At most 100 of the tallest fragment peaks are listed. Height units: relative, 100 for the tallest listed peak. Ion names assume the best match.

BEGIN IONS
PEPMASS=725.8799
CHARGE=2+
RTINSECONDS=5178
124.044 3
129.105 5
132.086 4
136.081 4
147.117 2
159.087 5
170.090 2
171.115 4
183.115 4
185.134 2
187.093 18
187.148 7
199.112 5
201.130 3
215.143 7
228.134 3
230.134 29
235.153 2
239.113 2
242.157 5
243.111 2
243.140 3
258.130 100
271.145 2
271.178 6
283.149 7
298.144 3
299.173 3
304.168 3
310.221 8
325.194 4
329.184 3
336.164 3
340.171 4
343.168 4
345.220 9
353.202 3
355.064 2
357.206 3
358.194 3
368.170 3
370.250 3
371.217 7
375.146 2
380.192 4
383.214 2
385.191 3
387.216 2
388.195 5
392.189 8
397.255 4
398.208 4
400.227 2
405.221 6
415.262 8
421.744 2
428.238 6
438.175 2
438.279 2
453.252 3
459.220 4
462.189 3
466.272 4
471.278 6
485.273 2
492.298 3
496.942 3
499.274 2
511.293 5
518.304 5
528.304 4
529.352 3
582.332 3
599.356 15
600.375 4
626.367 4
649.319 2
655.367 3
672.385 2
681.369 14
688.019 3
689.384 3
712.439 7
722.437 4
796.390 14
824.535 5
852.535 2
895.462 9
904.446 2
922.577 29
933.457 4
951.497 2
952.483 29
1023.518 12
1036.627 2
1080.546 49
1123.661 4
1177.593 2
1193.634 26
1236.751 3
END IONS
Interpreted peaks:
b2+	258.130
y10+	1080.546
y8+	952.483
a2+	230.134
y11+	1193.634
y5+	681.369
y6+	796.390
y9+	1023.518
y7+	895.462
internal-DYI	392.189
internal-IT-CO	187.148
internal-IT	215.143
b3+	371.217
y3+	405.221
b4+	428.238
a5+	471.278
y4+	518.304
internal-IGA	242.157
y3-NH3+	388.195
b9+	933.457
internal-IG	171.115
internal-AGVD	343.168
y2+	304.168
internal-AGV	228.134
b3-H2O+	353.202
internal-IGAG	299.173
b7+	655.367
b5+	499.274
y3-H2O+	387.216
Suggested sequence: AWIGAGVDYITER, very high
PTMs: none; Molecular formula: C66H99N17O20; Calculated mass: 1449.7252 Da; Precursor error: +13.8 ppm; Share of listed intensity explained: 56%; Bond coverage: 10 of 12; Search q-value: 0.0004

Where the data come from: The study catalogues the global proteome of the saprophytic spirochete Leptospira biflexa serovar Patoc strain Patoc 1 (Paris). It compares the proteome with that of pathogenic Leptospira interrogans by orthology analysis. The runs are gel sections of SDS-PAGE lanes of L. biflexa protein samples. Conditions of this sample: organism: Leptospira biflexa; strain: serovar Patoc strain Patoc 1 (Paris); fraction: gel section 9. Protein digestion was performed with trypsin. MS used: Q Exactive.